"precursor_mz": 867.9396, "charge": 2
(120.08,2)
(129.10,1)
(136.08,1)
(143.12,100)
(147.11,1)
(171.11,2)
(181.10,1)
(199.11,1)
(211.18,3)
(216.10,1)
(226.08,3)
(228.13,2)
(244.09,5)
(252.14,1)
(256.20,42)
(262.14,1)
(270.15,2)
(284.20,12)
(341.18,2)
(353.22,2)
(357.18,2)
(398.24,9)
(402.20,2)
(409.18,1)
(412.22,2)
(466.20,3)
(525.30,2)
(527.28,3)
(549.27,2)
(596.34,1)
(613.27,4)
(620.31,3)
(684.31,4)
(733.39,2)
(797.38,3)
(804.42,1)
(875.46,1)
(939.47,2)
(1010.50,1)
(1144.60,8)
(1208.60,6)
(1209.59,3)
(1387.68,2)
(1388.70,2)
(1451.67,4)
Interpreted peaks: y1 at 147.11, y2 at 262.14, y3 at 409.18, y4 at 466.20, y5 at 613.27, y6 at 684.31, y7 at 797.38, y9 at 939.47, y10 at 1010.50, y12 at 1208.60, y14 at 1451.67, b1 at 171.11, b2 at 284.20, b3 at 398.24, b4 at 527.28, y1-18 at 129.10, y4-64 at 402.20, y5-64 at 549.27, y6-64 at 620.31, y7-64 at 733.39, y9-64 at 875.46, y12-64 at 1144.60, a1 at 143.12, a2 at 256.20, int PT-18 at 181.10, int PT at 199.11, int NE-28 at 216.10, int NE-18 at 226.08, int IN at 228.13, int NE at 244.09, int PTA-18 at 252.14, int PTA at 270.15, int PTAA at 341.18, int INE at 357.18, int PTAAA at 412.22, int PTAAAL at 525.30, imm F at 120.08
Top hit: [Carbamidomethyl]-IINEPTAAALAFGM[Oxidation]DK, strong, 90%
Chemical formula: C76H123N19O25S | Calculated monoisotopic mass: 1733.8658 Da | Precursor error: -0.7 ppm | Matched intensity: 94% | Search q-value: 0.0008 | Source protein: Chaperone protein DnaK (dnaK, Q0K757) | Position in protein: 168-183

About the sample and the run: The sample analysed here came from Cupriavidus necator H16. Experimental condition: strain: Re2058/pCB113 (derived from H16); material: promoter pull-down eluate from crude protein extract; medium: mineral salts medium with canola oil and urea; treatment: promoter DNA pull-down. The digest was prepared with trypsin. Instrument: Q Exactive HF. Note that fragments of known charge are reported as if singly charged.